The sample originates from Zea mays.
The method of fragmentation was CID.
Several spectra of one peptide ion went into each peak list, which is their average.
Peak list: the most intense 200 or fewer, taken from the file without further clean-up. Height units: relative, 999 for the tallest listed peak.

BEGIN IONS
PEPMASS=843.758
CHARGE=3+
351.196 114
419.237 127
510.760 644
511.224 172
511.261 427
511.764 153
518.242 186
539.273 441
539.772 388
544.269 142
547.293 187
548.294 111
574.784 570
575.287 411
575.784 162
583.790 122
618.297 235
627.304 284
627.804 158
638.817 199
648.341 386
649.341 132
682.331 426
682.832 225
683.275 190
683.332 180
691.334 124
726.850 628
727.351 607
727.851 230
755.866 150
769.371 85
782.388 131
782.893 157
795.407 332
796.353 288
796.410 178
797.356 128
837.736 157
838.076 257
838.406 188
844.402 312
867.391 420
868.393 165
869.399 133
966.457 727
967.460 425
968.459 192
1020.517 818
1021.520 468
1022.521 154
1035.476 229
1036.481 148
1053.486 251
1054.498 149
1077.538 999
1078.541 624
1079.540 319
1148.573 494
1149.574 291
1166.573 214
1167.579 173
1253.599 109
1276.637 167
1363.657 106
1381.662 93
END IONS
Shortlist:
  GPPVC(cam)GDLAVSLSQAGPQFTQIMR, 99%
Formula: C109H177N31O34S2
Monoisotopic mass: 2528.2516 Da
Stretches of unproven order: G1-V4, G6-D7, P17-Q18, I22-R24
Peak assignments: {"351.196": "b4", "419.237": "y3", "510.760": "y8++", "511.224": "b5", "511.261": "y8++ iso1", "511.764": "y8++ iso2", "539.273": "y9++", "539.772": "y9++ iso1", "547.293": "y4", "548.294": "y4 iso1", "574.784": "y10++", "575.287": "y10++ iso1", "575.784": "y10++ iso2", "638.817": "y11++", "648.341": "y5", "649.341": "y5 iso1", "682.331": "y12++", "682.832": "y12++ iso1", "683.275": "b7", "683.332": "y12++ iso2", "782.388": "y14++", "782.893": "y14++ iso1", "795.407": "y6", "796.353": "b8", "796.410": "y6 iso1", "797.356": "b8 iso1", "837.736": "p-H2O+++", "838.076": "p-H2O+++ iso1", "838.406": "p-H2O+++ iso2", "867.391": "b9", "868.393": "b9 iso1", "869.399": "b9 iso2", "966.457": "b10", "967.460": "b10 iso1", "968.459": "b10 iso2", "1020.517": "y8", "1021.520": "y8 iso1", "1022.521": "y8 iso2", "1035.476": "b11-H2O", "1036.481": "b11-H2O iso1", "1053.486": "b11", "1054.498": "b11 iso1", "1077.538": "y9", "1078.541": "y9 iso1", "1079.540": "y9 iso2", "1148.573": "y10", "1149.574": "y10 iso1", "1166.573": "b12", "1167.579": "b12 iso1", "1253.599": "b13", "1276.637": "y11", "1363.657": "y12", "1381.662": "b14"}